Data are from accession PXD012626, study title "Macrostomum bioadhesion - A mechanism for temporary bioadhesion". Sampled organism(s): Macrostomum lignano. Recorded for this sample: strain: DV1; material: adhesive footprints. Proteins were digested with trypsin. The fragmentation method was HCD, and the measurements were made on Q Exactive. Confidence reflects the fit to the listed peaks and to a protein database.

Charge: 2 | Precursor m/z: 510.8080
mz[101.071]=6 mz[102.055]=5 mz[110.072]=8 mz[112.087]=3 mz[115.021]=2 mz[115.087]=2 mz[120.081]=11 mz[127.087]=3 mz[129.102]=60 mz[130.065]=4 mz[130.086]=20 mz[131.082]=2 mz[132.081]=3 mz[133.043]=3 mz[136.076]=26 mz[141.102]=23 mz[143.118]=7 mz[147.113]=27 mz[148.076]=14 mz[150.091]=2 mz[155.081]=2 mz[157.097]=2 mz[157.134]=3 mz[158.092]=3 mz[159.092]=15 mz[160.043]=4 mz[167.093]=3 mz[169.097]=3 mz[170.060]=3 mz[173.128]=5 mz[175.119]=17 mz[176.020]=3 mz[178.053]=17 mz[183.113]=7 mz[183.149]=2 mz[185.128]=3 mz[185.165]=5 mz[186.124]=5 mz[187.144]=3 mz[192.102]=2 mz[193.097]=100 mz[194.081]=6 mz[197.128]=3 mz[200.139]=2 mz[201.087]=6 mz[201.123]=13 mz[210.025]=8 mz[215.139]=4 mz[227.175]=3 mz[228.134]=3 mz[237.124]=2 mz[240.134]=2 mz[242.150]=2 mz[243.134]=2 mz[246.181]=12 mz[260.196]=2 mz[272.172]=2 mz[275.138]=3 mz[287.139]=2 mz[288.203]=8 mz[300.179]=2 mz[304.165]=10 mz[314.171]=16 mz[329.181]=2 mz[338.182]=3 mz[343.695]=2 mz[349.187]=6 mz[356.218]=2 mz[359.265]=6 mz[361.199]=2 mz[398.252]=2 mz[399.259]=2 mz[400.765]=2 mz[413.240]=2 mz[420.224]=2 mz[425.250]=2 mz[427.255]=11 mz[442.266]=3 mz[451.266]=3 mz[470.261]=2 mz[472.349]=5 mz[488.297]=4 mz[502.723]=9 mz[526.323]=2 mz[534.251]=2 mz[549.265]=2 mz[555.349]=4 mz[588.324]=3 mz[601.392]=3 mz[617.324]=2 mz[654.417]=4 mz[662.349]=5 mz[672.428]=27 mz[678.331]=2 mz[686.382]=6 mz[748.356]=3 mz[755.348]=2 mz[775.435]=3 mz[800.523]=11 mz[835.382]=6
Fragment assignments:
mz,ion
147.113,y1 +K
246.181,y2 +V
359.265,y3 +L
472.349,y4 +I
601.392,y5 +E
672.428,y6 +A
800.523,y7 +K
400.765,y7^2
349.187,b2 +(+57.02)-YK
420.224,b3 +A
549.265,b4 +E
275.138,b4^2
662.349,b5 +I
775.435,b6 +L
129.102,y1-18
130.086,y1-17
654.417,y6-18
193.097,a1
314.171,internal-AEI
329.181,internal-KAE
356.218,internal-EIL
427.255,internal-AEIL
442.266,internal-KAEI
102.055,Imm-E
136.076,Imm-Y
Match: (+57.02)-YKAEILVK
Conf.: 0.85
Other possibilities: another sequence or form - 0.15
Mods: carbamidomethylation on the N-terminus | Monoisotopic mass: 1019.6015 Da | Precursor error: -0.1 ppm | Bonds covered: 7 of 7 | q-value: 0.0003 | Precursor neutral mass: 1019.601 Da | Order not shown by the fragments: none